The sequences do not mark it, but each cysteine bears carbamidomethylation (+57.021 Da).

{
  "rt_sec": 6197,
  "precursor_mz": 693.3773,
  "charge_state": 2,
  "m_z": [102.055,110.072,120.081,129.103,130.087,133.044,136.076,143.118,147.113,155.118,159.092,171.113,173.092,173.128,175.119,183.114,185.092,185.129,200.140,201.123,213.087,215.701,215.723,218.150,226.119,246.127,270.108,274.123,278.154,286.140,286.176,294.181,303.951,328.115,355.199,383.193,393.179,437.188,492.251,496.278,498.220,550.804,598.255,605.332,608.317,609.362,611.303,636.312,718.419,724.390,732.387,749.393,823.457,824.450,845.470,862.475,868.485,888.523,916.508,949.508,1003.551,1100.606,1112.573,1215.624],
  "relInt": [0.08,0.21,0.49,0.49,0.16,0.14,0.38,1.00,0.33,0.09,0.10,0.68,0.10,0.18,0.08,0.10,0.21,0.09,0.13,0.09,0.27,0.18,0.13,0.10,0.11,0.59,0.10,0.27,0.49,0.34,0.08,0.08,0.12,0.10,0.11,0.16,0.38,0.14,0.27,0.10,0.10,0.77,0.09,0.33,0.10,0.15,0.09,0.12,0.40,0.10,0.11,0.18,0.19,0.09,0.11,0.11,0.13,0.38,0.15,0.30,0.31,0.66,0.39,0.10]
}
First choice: GLDPDGLLLVDMK
Estimated confidence: 90%
Chemical formula: C61H104N14O20S; Intensity explained: 58%; Cleavages seen: 10 of 12; Taxon: Mus musculus; Observed mass: 1384.740 Da; Residues the ladder does not order: G1-L2, G6-L7
Fragment matches: y(1) at 147.113, y(2) at 278.154, y(3) at 393.179, y(4) at 492.251, y(5) at 605.332, y(6) at 718.419, y(8) at 888.523, y(9) at 1003.551, y(10) at 1100.606, y(10)(2+) at 550.804, y(11) at 1215.624, y(11)(2+) at 608.317, b(2) at 171.113, b(3) at 286.140, b(4) at 383.193, b(5) at 498.220, y(1)-H2O at 129.103, y(1)-NH3 at 130.087, a(2) at 143.118, a(4) at 355.199, int(DP-CO) at 185.092, int(DP) at 213.087, int(PDG) at 270.108, int(DPD) at 328.115, int(PDGLL) at 496.278, int(PDGLLL) at 609.362
Looks chimeric with: CLYSLINEAFR (2+), giving y(1) at 175.119, b(2) at 274.123, b(3) at 437.188, y(5) at 636.312, y(6) at 749.393, y(7) at 862.475, y(8) at 949.508, y(9) at 1112.573

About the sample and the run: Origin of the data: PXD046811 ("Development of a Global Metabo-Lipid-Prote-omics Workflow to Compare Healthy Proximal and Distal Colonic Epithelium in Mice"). Sample source (organism): Mus musculus. Proteolysis: trypsin. Precursors were fragmented using HCD; instrument: Q Exactive HF-X.